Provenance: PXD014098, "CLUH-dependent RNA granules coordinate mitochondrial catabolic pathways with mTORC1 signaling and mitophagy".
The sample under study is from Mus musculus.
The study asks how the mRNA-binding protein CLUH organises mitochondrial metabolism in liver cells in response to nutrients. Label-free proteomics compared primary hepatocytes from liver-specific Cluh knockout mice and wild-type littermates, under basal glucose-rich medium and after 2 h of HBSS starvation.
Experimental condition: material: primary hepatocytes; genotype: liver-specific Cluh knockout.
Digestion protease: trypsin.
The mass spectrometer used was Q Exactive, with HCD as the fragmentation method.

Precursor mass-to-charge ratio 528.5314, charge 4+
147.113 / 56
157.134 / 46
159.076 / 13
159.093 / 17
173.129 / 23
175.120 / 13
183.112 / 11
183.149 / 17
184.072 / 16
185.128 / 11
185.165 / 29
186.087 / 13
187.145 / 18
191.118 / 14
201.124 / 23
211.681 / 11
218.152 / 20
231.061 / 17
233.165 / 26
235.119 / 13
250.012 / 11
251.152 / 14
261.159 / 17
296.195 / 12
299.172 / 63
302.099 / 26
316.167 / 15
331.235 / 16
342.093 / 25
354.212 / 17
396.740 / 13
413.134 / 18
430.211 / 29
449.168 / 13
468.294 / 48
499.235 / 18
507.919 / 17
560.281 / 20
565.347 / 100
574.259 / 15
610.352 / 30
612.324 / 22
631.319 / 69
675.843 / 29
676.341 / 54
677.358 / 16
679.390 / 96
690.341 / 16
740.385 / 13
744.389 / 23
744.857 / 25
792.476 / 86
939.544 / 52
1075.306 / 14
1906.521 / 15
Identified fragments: 565.347: y5 | 679.390: y6 | 792.476: y7 | 299.172: b3 | 147.113: y1 | 676.341: y12-17(2+) | 939.544: y8 | 468.294: y4 | 157.134: int(LA-28) | 430.211: b4 | 675.843: y12-18(2+) | 233.165: int(FI-28) | 302.099: int(DDA) | 201.124: y2-17 | 612.324: b6-18 | 218.152: y2 | 261.159: int(FI) | 231.061: int(DD) | 331.235: y3 | 251.152: int(HL) | 449.168: int(DDAF) | 186.087: int(GQ) | 396.740: y7(2+) | 235.119: int(PH) | 185.128: int(LA)
Hits:
1) LGQMLSIQDDAFINPHLAK (confidence 0.99)
Formula: C94H151N25O28S
Intensity explained: 61%
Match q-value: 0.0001
Protein: Atypical kinase COQ8A, mitochondrial (Coq8a, Q60936)
Residues the ladder does not order: L1-Q3, L5-A11